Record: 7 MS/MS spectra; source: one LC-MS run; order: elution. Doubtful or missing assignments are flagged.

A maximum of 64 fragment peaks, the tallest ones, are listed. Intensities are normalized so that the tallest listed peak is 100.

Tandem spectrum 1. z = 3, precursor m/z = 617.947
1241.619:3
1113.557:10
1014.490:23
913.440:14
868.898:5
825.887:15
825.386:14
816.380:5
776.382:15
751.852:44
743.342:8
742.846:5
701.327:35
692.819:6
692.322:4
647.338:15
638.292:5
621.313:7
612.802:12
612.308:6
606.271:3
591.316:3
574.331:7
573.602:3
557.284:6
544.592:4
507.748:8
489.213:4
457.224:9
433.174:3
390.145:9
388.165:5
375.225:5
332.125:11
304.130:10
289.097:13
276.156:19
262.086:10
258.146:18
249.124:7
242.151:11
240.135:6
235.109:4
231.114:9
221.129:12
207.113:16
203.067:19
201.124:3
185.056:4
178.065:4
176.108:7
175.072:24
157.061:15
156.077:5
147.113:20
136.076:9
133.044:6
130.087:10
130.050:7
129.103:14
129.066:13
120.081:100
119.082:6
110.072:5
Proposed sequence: N[Deamidated]SFTC[Carbamidomethyl]QVTHEGNTVEK
Confidence: 99%
Peaks accounted for:
y1: 147.11
y2: 276.16
y3: 375.23
y6: 647.34
y7: 776.38
y8: 913.44
y8(2+): 457.22
y9: 1014.49
y9(2+): 507.75
y10: 1113.56
y10(2+): 557.28
y11: 1241.62
y11(2+): 621.31
y12(2+): 701.33
y13(2+): 751.85
y14(2+): 825.39
y15(2+): 868.90
b2: 203.07
y1-H2O: 129.10
y1-NH3: 130.09
y2-H2O: 258.15
y11-H2O(2+): 612.31
y11-NH3(2+): 612.80
y12-H2O(2+): 692.32
y12-NH3(2+): 692.82
y13-H2O(2+): 742.85
y13-NH3(2+): 743.34
y14-H2O(2+): 816.38
b2-H2O: 185.06
b3-H2O: 332.13
b4-H2O: 433.17
a2: 175.07
int(VT): 201.12
int(SF-CO): 207.11
int(FT-CO): 221.13
int(FT-H2O): 231.11
int(SF): 235.11
int(FT): 249.12
int(TC[Carbamidomethyl]): 262.09
int(C[Carbamidomethyl]Q): 289.10
int(C[Carbamidomethyl]QV): 388.17
int(TC[Carbamidomethyl]Q): 390.15
int(TC[Carbamidomethyl]QV): 489.21
imm(H): 110.07
imm(F): 120.08
imm(C(cam)): 133.04
y14(2+) 13C: 825.89

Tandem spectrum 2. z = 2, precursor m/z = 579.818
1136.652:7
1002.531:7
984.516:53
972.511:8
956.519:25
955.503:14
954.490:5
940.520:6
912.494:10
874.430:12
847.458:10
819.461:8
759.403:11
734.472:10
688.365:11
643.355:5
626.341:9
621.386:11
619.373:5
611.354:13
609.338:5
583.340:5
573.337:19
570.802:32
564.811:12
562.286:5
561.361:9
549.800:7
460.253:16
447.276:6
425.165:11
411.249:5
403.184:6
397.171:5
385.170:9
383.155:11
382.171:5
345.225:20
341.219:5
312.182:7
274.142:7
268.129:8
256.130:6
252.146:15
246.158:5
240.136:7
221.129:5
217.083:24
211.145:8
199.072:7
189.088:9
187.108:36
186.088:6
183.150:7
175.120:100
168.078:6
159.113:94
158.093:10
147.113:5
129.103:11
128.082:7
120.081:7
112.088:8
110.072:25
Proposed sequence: SVSELPIVHR plus a sodium ion in place of a proton (+21.982 Da), site not determined
Confidence: 90%
Peaks accounted for:
y1: 175.12
y2: 312.18
y3: 411.25
y5: 621.39
y6: 734.47
b2: 187.11
b3: 274.14
b4: 425.17
b8: 847.46
b9: 984.52
y1-NH3: 158.09
y8-NH3: 955.50
b3-H2O: 256.13
a2: 159.11
a4: 397.17
a8: 819.46
a9: 956.52
int(LP-CO): 183.15
int(LP): 211.15
int(PIVH): 447.28
imm(H): 110.07
imm(R-NH3): 112.09

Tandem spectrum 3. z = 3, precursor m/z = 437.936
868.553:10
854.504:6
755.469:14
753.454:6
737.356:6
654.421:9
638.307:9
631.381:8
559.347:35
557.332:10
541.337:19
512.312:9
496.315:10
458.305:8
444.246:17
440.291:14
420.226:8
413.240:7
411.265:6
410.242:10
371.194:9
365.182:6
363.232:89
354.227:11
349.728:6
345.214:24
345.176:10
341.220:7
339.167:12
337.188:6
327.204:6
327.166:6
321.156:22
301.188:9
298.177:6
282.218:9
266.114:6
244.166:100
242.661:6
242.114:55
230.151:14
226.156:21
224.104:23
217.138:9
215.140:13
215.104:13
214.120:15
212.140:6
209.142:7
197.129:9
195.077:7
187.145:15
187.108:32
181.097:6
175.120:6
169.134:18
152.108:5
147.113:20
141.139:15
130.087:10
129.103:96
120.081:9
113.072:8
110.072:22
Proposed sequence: TKDVLTIT[Dehydrated]LTPK
Confidence: 40%
Alternative assignments: TKDVLT[Dehydrated]ITLTPK (35%); TKDVLTITLT[Dehydrated]PK (5%)
Positional isomers that this scan does not fully resolve.
Peaks accounted for (best match):
y1: 147.11
y2: 244.17
y3: 345.21
y5: 541.34
y6: 654.42
y7: 755.47
y8: 868.55
b2: 230.15
b3: 345.18
b4: 444.25
b5: 557.33
b8: 854.50
y1-H2O: 129.10
y1-NH3: 130.09
y2-H2O: 226.16
y3-H2O: 327.20
y4-H2O: 440.29
b2-H2O: 212.14
b3-H2O: 327.17
b7-H2O: 753.45
int(TIT[Dehydrated]): 298.18
int(LTIT[Dehydrated]): 411.27

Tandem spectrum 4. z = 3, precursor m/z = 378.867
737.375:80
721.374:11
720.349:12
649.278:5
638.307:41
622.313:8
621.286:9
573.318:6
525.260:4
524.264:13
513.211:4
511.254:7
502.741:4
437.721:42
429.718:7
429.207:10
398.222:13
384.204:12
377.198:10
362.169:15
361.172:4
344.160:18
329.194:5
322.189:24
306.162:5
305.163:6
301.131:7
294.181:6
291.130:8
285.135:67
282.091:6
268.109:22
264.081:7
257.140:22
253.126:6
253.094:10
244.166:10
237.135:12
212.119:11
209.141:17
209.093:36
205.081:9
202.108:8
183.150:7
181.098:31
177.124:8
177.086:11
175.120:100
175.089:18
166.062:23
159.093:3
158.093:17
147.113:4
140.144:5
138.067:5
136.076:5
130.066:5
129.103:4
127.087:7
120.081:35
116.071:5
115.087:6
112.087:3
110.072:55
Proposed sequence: unassigned

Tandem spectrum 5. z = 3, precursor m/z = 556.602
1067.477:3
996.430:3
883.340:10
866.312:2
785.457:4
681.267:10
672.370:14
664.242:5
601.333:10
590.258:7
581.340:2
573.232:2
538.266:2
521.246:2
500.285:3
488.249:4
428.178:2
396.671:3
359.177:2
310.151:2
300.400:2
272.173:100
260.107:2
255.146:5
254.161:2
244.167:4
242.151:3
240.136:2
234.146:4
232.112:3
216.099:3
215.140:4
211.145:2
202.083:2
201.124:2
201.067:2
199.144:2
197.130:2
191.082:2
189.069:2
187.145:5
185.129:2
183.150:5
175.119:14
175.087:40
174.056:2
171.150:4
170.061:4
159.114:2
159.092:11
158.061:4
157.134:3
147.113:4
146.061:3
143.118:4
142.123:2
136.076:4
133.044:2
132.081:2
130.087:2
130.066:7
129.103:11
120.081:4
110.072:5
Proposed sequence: KYDNC[Carbamidomethyl]W[Oxidation]LALTDPR
Confidence: 90%
Peaks accounted for:
y1: 175.12
y2: 272.17
y4: 488.25
y5: 601.33
y6: 672.37
y7: 785.46
b5: 681.27
b6: 883.34
b7: 996.43
b8: 1067.48
y2-H2O: 254.16
y2-NH3: 255.15
b5-NH3: 664.24
b6-NH3: 866.31
int(LA-CO): 157.13
int(LA): 185.13
int(LT-CO): 187.15
int(LT-H2O): 197.13
int(LT): 215.14
imm(C(cam)): 133.04
imm(Y): 136.08
imm(W): 159.09

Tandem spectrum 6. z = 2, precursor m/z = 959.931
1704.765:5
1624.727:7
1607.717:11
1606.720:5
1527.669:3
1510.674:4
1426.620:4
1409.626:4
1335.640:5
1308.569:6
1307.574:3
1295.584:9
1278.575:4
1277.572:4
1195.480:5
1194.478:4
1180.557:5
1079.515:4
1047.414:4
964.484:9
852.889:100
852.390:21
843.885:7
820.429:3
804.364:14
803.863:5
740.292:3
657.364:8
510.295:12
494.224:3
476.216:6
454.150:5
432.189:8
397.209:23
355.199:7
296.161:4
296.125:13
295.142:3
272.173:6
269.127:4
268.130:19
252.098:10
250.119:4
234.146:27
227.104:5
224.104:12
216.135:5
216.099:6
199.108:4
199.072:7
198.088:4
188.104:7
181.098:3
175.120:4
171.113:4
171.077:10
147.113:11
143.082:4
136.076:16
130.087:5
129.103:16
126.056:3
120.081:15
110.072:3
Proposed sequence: none found

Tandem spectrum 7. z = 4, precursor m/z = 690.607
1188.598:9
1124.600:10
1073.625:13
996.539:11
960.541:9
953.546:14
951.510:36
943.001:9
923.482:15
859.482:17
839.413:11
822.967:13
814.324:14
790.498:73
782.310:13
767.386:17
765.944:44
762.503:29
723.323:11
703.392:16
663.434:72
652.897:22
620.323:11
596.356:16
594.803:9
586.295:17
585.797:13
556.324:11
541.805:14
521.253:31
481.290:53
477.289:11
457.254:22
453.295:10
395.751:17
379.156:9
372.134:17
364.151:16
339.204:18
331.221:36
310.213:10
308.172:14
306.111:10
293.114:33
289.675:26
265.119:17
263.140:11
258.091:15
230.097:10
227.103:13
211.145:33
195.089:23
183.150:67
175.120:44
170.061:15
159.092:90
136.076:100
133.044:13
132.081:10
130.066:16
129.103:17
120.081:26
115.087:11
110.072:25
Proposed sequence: RPAGVPLVYEALSW[Dioxidation]QHGVFVGAAM[Oxidation]R
Confidence: 35%
Peaks accounted for:
y1: 175.12
y5: 521.25
y6: 620.32
y7: 767.39
y9: 923.48
y11: 1188.60
y11(2+): 594.80
y15(2+): 839.41
b5: 481.29
b6(2+): 289.68
b8: 790.50
b8(2+): 395.75
b10(2+): 541.81
y5-CH4SO: 457.25
y6-CH4SO: 556.32
y7-CH4SO: 703.39
y9-CH4SO: 859.48
y10-CH4SO: 996.54
y11-CH4SO: 1124.60
y11-NH3(2+): 586.30
b3-NH3: 308.17
a5: 453.30
a8: 762.50
int(PL-CO): 183.15
int(HG): 195.09
int(PL): 211.15
int(VY): 263.14
int(YE-CO): 265.12
int(YE): 293.11
int(SW[Dioxidation]): 306.11
int(VPL): 310.21
int(YEA): 364.15
imm(H): 110.07
imm(F): 120.08
imm(Y): 136.08
imm(W): 159.09

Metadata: The specimen is from Homo sapiens. The digest was prepared with trypsin. Instrument: Q Exactive, HCD.